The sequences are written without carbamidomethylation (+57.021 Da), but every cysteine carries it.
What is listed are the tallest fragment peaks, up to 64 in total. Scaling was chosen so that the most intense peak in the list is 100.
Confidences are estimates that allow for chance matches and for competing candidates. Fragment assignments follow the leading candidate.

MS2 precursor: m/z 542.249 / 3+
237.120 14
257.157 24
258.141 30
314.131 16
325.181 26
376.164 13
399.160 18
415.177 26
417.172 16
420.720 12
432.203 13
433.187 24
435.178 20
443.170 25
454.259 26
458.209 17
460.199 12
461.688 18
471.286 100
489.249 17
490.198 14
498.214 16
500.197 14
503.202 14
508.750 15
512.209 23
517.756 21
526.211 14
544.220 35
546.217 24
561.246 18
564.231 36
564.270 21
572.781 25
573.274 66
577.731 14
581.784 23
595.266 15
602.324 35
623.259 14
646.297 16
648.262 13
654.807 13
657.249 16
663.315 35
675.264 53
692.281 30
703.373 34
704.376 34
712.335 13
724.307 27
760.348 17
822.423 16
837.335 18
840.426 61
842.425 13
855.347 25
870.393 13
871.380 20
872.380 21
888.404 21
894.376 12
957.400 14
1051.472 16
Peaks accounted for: y2-H2O = 257.16, y2-NH3 = 258.14, internal PVQ = 325.18, y7(2+) = 420.72, internal GHHT = 433.19, y4-NH3 = 454.26, internal QGHH = 460.20, b8(2+) = 461.69, y4 = 471.29, y8(2+) = 489.25, b9-H2O(2+) = 503.20, y9-H2O(2+) = 508.75, b9(2+) = 512.21, y9(2+) = 517.76, y10-H2O(2+) = 572.78, y10-NH3(2+) = 573.27, b10(2+) = 577.73, y10(2+) = 581.78, y5 = 602.32, b6 = 648.26, y11-NH3(2+) = 654.81, y11(2+) = 663.32, y6 = 703.37, y7-H2O = 822.42, y7 = 840.43
Proposed peptide: (-18.01)-ESTYQGHHTMPVQK - moderate

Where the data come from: Experimental condition: organism: Macaca fascicularis; material: sperm. Protease for the digest: trypsin. The experiment used timsTOF Pro as its mass spectrometer.